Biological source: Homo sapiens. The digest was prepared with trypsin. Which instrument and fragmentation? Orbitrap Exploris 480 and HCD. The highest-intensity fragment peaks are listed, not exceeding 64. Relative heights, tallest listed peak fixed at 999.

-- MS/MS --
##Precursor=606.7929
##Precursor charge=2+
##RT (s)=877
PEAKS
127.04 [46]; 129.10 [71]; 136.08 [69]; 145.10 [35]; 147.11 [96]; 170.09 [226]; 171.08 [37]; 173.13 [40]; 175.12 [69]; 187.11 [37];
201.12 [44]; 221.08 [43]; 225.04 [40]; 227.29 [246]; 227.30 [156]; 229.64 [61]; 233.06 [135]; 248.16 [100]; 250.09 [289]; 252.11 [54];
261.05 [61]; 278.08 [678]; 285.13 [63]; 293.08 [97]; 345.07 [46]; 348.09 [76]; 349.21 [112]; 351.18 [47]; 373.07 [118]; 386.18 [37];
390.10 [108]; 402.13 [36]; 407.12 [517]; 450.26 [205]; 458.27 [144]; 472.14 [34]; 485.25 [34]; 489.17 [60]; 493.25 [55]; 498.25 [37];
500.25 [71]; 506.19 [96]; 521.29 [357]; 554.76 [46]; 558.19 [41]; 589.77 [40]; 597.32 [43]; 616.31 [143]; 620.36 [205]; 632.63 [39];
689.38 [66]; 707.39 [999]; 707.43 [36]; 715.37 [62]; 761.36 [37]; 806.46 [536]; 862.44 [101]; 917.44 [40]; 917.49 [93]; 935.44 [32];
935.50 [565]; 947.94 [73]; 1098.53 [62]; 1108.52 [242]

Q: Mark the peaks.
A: 147.11 is y1 +K | 248.16 is y2 +T | 349.21 is y3 +T | 450.26 is y4 +T | 521.29 is y5 +A | 620.36 is y6 +V | 707.39 is y7 +S | 806.46 is y8 +V | 935.50 is y9 +E | 1098.53 is y10 +M[Dioxidation] | 278.08 is b2 +NM[Dioxidation] | 407.12 is b3 +E | 506.19 is b4 +V | 129.10 is y1-H2O | 689.38 is y7-H2O | 917.49 is y9-H2O | 261.05 is b2-NH3 | 390.10 is b3-NH3 | 489.17 is b4-NH3 | 250.09 is a2 | 187.11 is int(VS) | 293.08 is int(M[Dioxidation]E)

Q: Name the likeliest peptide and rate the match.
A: NM[Dioxidation]EVSVATTTK - 90%